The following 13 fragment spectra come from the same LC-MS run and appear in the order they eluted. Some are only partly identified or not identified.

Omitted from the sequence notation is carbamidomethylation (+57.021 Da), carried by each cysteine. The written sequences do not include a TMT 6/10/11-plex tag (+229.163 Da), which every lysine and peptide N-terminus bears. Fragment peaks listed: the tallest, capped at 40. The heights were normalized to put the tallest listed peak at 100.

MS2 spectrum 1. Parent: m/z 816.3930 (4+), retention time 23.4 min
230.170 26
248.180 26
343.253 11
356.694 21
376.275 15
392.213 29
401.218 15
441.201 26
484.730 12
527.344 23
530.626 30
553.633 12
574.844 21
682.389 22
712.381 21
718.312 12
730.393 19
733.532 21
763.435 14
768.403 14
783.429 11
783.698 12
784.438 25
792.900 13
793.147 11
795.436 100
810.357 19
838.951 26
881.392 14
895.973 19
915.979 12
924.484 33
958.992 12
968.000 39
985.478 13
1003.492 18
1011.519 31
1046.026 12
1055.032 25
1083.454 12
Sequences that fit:
* IAS[+79.9663]DNASDASSSGNSPESQHYDKK [99%]
Elemental formula: C124[13C]12H216N34[15N]3O53P | Bond coverage: 15 of 23 | Measured neutral mass: 3261.543 Da | Order not shown by the fragments: A2-N5, S7-D8, P16-E17, S18-Q19, H20-D22
Annotated peaks: 795.436 is y9(2+) | 968.000 is y13(2+) | 924.484 is y12(2+) | 1011.519 is y14(2+) | 530.626 is y9(3+) | 230.170 is intact tag | 838.951 is y10(2+) | 1055.032 is y15(2+) | 682.389 is y7(2+) | 574.844 is y5(2+) | 733.532 is y2 | 712.381 is b5-H3PO4 | 895.973 is y11(2+) | 810.357 is b5 | 376.275 is y1 | 881.392 is b6 | 985.478 is b8-H3PO4 | 1046.026 is y15-H2O(2+) | 1083.454 is b8 | 915.979 is y12-NH3(2+) | 958.992 is y13-H2O(2+) | 343.253 is b1

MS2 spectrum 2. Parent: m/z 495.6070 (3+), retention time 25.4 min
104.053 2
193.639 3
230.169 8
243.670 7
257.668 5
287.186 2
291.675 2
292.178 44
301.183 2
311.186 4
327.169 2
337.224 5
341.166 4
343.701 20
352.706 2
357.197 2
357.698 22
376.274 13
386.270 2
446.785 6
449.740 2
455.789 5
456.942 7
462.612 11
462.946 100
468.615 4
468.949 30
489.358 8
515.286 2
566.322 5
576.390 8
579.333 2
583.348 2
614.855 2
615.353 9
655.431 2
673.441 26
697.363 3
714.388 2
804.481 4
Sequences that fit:
* RQS[+79.9663]MPSIK [99%]
Elemental formula: C55[13C]8H112N15[15N]2O19PS | Bond coverage: 7 of 7 | Measured neutral mass: 1483.799 Da | Order not shown by the fragments: none
Annotated peaks: 462.946 is p-H3PO4(3+) | 292.178 is b3-H3PO4(2+) | 673.441 is y4 | 357.698 is b4-H3PO4(2+) | 376.274 is y1 | 576.390 is y3 | 489.358 is y2 | 230.169 is intact tag | 337.224 is y4(2+) | 257.668 is b2(2+) | 341.166 is b3(2+) | 804.481 is y5 | 193.639 is b1(2+) | 104.053 is immonium M | 655.431 is y4-H2O | 583.348 is b3-H3PO4 | 714.388 is b4-H3PO4 | 386.270 is b1 | 449.740 is b6-H3PO4(2+)

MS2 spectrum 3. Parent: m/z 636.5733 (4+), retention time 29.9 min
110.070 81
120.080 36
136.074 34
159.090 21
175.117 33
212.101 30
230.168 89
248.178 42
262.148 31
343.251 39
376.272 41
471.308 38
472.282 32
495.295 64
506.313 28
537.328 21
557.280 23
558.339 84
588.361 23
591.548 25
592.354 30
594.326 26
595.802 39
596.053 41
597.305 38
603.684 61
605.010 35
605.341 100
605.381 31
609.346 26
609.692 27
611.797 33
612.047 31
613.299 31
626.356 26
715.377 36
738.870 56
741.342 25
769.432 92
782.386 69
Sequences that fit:
* LQSPNLSSSDES[+79.9663]PKSSVSR [90%]
Elemental formula: C97[13C]8H178N27[15N]2O41P | Bond coverage: 7 of 18 | Measured neutral mass: 2542.264 Da | Order not shown by the fragments: P4-N5, L6-S12, P13-V17
Annotated peaks: 769.432 is b5 | 230.168 is intact tag | 558.339 is b3 | 782.386 is y13-H3PO4(2+) | 495.295 is y7(2+) | 738.870 is y12-H3PO4(2+) | 343.251 is b1 | 471.308 is b2 | 175.117 is y1 | 262.148 is y2 | 594.326 is y9-H3PO4(2+)

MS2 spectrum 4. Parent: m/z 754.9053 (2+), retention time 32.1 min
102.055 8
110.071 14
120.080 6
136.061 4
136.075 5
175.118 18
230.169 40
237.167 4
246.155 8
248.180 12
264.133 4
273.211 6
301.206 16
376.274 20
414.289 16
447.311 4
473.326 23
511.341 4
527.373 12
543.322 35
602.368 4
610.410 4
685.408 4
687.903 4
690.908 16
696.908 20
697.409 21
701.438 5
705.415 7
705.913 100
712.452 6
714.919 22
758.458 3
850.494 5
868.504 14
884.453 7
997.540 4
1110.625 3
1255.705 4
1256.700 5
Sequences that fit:
* ALIGQSS[+79.9663]PSIAR [90%]
* ALIGQS[+79.9663]SPSIAR [10%]
Positional isomers that this scan does not fully resolve.
Elemental formula: C59[13C]4H111N17[15N]O22P | Bond coverage: 7 of 11 | Measured neutral mass: 1507.796 Da | Order not shown by the fragments: G4-Q5, S6-S7, P8-I10
Annotated peaks (first sequence): 705.913 is p-H3PO4(2+) | 230.169 is intact tag | 543.322 is y5 | 175.118 is y1 | 414.289 is b2 | 301.206 is b1 | 868.504 is b7-H3PO4 | 527.373 is b3 | 246.155 is y2 | 884.453 is y9-H3PO4 | 712.452 is b5 | 273.211 is a1 | 997.540 is y10-H3PO4 | 1110.625 is y11-H3PO4

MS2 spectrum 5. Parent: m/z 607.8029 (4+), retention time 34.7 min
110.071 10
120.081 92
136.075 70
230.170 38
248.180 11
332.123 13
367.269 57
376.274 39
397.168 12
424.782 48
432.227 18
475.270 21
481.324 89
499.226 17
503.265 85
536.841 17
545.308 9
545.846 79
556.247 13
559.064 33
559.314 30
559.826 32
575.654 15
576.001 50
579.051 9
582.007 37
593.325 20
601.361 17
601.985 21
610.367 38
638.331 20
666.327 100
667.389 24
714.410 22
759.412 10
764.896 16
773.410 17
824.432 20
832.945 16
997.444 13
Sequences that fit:
* DSAYFS[+79.9663]DNEELDKK [99%]
Elemental formula: C95[13C]12H166N20[15N]3O38P | Bond coverage: 10 of 13 | Measured neutral mass: 2427.182 Da | Order not shown by the fragments: D1-S2, F5-D7
Annotated peaks: 666.327 is b4 | 120.081 is immonium F | 481.324 is y4(2+) | 503.265 is b3 | 545.846 is y5(2+) | 136.075 is immonium Y | 367.269 is y2(2+) | 424.782 is y3(2+) | 376.274 is y1 | 610.367 is y6(2+) | 230.170 is intact tag | 667.389 is y7(2+) | 475.270 is a3 | 638.331 is a4 | 432.227 is b2 | 601.361 is y6-H2O(2+) | 536.841 is y5-H2O(2+) | 832.945 is y10-H3PO4(2+) | 997.444 is b7-H3PO4 | 759.412 is y9-H3PO4(2+)

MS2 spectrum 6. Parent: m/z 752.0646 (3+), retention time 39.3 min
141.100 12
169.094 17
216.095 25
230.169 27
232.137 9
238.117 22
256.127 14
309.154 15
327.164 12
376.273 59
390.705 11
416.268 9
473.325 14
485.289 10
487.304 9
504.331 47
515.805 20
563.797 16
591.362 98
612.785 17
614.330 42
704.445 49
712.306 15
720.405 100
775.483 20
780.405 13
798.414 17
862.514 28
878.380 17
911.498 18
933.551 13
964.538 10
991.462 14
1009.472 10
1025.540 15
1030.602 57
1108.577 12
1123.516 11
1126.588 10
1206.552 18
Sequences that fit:
* SVS[+79.9663]EPSINTPASALSQK [95%]
Elemental formula: C88[13C]8H163N22[15N]2O35P | Bond coverage: 12 of 16 | Measured neutral mass: 2253.172 Da | Order not shown by the fragments: S1-V2, S3-E4, P5-I7
Annotated peaks: 591.362 is y3 | 376.273 is y1 | 1030.602 is y8 | 704.445 is y4 | 504.331 is y2 | 614.330 is b4-H3PO4 | 862.514 is y6 | 230.169 is intact tag | 216.095 is internal NT | 238.117 is internal PAS-H2O | 775.483 is y5 | 515.805 is y8(2+) | 911.498 is b7-H3PO4 | 1206.552 is b9-H2O | 798.414 is b6-H3PO4 | 169.094 is internal PA | 878.380 is b6-H2O | 712.306 is b4 | 1025.540 is b8-H3PO4 | 256.127 is internal PAS | 991.462 is b7-H2O | 933.551 is y7 | 141.100 is internal PA-CO | 327.164 is internal PASA | 1123.516 is b8 | 1126.588 is b9-H3PO4 | 1009.472 is b7 | 485.289 is b3-H3PO4 | 416.268 is b2 | 487.304 is y2-NH3

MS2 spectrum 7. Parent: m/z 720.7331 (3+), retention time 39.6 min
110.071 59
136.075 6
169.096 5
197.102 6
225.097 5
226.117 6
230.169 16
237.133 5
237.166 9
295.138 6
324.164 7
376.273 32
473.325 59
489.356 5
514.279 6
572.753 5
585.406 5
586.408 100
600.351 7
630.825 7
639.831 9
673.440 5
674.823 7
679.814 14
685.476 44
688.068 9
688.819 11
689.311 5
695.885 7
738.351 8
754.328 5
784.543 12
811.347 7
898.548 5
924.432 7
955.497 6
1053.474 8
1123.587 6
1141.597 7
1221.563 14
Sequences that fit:
* TNS[+79.9663]AAGIEVSHVVPIK [60%]
* T[+79.9663]NSAAGIEVSHVVPIK [35%]
Positional isomers that this scan does not fully resolve.
Measured neutral mass: 2159.177 Da
Annotated peaks (first sequence): 586.408 is y3 | 110.071 is immonium H | 685.476 is y4 | 376.273 is y1 | 230.169 is intact tag | 679.814 is b11-H2O(2+) | 1221.563 is b10-H2O | 784.543 is y5 | 688.819 is b11(2+) | 688.068 is p-H3PO4(3+) | 639.831 is b11-H3PO4(2+) | 738.351 is b12(2+) | 1053.474 is b8 | 924.432 is b7 | 811.347 is b6 | 324.164 is internal VSH | 1141.597 is b10-H3PO4 | 514.279 is b3-H3PO4 | 197.102 is internal SH-CO | 955.497 is b8-H3PO4 | 754.328 is b5 | 489.356 is y2 | 225.097 is internal SH | 237.133 is internal HV

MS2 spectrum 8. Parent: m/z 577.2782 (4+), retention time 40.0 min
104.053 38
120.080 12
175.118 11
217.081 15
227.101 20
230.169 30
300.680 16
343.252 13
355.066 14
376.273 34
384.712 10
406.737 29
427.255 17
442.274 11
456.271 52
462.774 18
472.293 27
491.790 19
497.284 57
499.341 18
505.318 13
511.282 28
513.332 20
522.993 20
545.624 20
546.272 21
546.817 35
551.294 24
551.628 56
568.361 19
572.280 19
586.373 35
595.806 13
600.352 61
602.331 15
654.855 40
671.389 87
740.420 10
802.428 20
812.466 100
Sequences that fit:
* LEQAMSEVS[+79.9663]AISS[+79.9663]AHK [90%]
Elemental formula: C86[13C]8H160N22[15N]2O36P2S | Bond coverage: 7 of 15 | Measured neutral mass: 2305.084 Da | Order not shown by the fragments: S6-A14
Annotated peaks: 671.389 is b4 | 600.352 is b3 | 104.053 is immonium M | 376.273 is y1 | 230.169 is intact tag | 472.293 is b2 | 546.272 is y8-H3PO4(2+) | 802.428 is b5 | 513.332 is y2 | 462.774 is y7-H3PO4(2+) | 427.255 is y6-H3PO4(2+) | 595.806 is y9-H3PO4(2+) | 343.252 is b1 | 740.420 is y5-H3PO4

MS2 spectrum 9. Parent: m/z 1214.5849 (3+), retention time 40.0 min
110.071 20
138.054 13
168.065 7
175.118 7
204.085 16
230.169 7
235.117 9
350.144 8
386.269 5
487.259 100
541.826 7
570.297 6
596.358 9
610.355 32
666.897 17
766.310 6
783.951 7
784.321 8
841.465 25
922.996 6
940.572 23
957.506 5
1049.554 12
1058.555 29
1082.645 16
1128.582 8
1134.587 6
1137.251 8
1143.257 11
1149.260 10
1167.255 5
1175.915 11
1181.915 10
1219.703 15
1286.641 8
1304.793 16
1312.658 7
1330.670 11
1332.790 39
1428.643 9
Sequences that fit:
* RVILNDAAHLPHDYS[+79.9663]TTPGGTLFSTT[+79.9663]PGGTR [50%]
* RVILNDAAHLPHDYSTT[+79.9663]PGGTLFSTT[+79.9663]PGGTR [30%]
Positional isomers that this scan does not fully resolve.
Measured neutral mass: 3640.733 Da
Annotated peaks (first sequence): 487.259 is y5 | 1332.790 is b10 | 610.355 is b9(2+) | 1058.555 is b17-H3PO4(2+) | 841.465 is b13(2+) | 940.572 is b6 | 110.071 is immonium H | 666.897 is b10(2+) | 1082.645 is b8 | 1304.793 is a10 | 1219.703 is b9 | 1330.670 is y14-H3PO4 | 1181.915 is p-H3PO4(3+) | 235.117 is internal PH | 1428.643 is y14 | 350.144 is internal PHD | 175.118 is y1 | 541.826 is b8(2+) | 230.169 is intact tag | 783.951 is b12(2+) | 570.297 is y6-H3PO4 | 922.996 is b14(2+) | 957.506 is b15-H3PO4(2+) | 386.269 is b1

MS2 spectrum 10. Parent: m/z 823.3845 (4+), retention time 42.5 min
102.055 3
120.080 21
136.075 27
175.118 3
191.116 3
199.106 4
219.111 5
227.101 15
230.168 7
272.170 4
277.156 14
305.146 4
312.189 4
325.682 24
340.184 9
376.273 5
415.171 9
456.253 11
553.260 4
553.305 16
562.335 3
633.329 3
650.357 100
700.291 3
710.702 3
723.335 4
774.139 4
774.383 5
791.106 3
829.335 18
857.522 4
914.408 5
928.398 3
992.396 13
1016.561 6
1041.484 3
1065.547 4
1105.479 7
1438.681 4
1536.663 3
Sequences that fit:
* YCM[+15.9949]EYIPESRPSS[+79.9663]PTAFALDPPPSPR [60%]
* YCM[+15.9949]EYIPES[+79.9663]RPSSPTAFALDPPPSPR [15%]
* YCM[+15.9949]EYIPESRPS[+79.9663]SPTAFALDPPPSPR [15%]
Positional isomers that this scan does not fully resolve.
Measured neutral mass: 3289.509 Da
Annotated peaks (first sequence): 650.357 is y6 | 136.075 is immonium Y | 325.682 is y6(2+) | 120.080 is immonium F | 829.335 is b4 | 553.305 is y5 | 227.101 is internal PE | 277.156 is y5(2+) | 992.396 is b5 | 456.253 is y4 | 340.184 is internal IPE | 1105.479 is b6 | 230.168 is intact tag | 914.408 is b13-H3PO4(2+) | 219.111 is internal AF | 272.170 is y2 | 199.106 is internal PT | 553.260 is b2 | 191.116 is internal AF-CO | 928.398 is b5-CH4SO | 102.055 is immonium E | 175.118 is y1 | 633.329 is y6-NH3 | 1041.484 is b6-CH4SO | 700.291 is b3

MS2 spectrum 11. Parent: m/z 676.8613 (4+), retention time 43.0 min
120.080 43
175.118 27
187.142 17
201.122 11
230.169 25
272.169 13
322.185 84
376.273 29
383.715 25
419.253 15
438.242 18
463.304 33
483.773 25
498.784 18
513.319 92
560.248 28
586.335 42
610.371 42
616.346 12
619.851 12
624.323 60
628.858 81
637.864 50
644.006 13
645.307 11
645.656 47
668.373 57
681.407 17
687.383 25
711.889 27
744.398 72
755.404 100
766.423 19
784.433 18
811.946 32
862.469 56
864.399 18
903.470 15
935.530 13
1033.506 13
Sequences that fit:
* SLSS[+79.9663]PTVTLSSPLEGANNVPIRR [55%]
* SLS[+79.9663]SPTVTLSSPLEGANNVPIRR [25%]
* S[+79.9663]LSSPTVTLSSPLEGANNVPIRR [5%]
Positional isomers that this scan does not fully resolve.
Measured neutral mass: 2703.416 Da
Annotated peaks (first sequence): 755.404 is y14(2+) | 668.373 is y12(2+) | 862.469 is y16(2+) | 586.335 is b4-H3PO4 | 811.946 is y15(2+) | 711.889 is y13(2+) | 175.118 is y1 | 230.169 is intact tag | 784.433 is b6-H3PO4 | 498.784 is y9(2+) | 864.399 is b6-H2O | 619.851 is y11(2+)

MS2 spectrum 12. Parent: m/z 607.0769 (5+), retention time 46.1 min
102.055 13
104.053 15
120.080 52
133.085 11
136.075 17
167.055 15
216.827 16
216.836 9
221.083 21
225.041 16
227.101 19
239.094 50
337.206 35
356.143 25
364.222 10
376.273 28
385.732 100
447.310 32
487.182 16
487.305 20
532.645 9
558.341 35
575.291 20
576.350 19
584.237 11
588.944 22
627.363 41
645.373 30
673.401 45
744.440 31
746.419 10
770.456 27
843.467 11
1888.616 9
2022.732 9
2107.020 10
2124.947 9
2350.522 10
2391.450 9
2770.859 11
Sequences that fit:
* SGLASVFNEDDDS[+79.9663]EPEEMPPEAK [90%]
Elemental formula: C120[13C]8H198N27[15N]2O51PS | Bond coverage: 9 of 22 | Measured neutral mass: 3030.348 Da | Order not shown by the fragments: S1-L3, F7-M18
Annotated peaks: 385.732 is y5(2+) | 120.080 is immonium F | 673.401 is y4 | 627.363 is b5-H2O | 558.341 is b4 | 337.206 is y4(2+) | 447.310 is y2 | 744.440 is b6 | 645.373 is b5 | 376.273 is y1 | 770.456 is y5 | 356.143 is internal EPE | 487.305 is b3 | 227.101 is internal EP | 576.350 is y3 | 487.182 is internal PEEM | 104.053 is immonium M | 102.055 is immonium E | 584.237 is internal PEEMP

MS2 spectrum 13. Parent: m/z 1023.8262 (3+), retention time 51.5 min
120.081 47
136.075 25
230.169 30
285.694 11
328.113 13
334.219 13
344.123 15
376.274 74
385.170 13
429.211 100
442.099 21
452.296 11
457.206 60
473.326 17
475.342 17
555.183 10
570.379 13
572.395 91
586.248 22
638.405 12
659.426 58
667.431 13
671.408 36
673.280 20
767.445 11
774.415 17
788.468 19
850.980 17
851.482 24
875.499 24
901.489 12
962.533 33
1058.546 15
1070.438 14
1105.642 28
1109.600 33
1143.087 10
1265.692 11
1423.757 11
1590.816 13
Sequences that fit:
* VGS[+79.9663]EECVFYVPDDASPGALEYVK [85%]
Elemental formula: C129[13C]8H208N27[15N]2O46PS | Bond coverage: 7 of 22 | Measured neutral mass: 3068.457 Da | Order not shown by the fragments: V1-V7, F8-V10, P11-S15, P16-L19
Annotated peaks: 376.274 is y1 | 120.081 is immonium F | 230.169 is intact tag | 1105.642 is y8 | 136.075 is immonium Y | 475.342 is y2 | 1070.438 is b7 | 1590.816 is y13 | 328.113 is internal PDD | 638.405 is y3 | 767.445 is y4

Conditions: Derived from Danio rerio. Sample conditions: material: liver; extract: IMAC phosphopeptide enrichment; tmt mix: wild type and elovl6 knockout livers. The proteins had been digested by trypsin. The instrument in this experiment was Q Exactive Plus; ions were fragmented by HCD.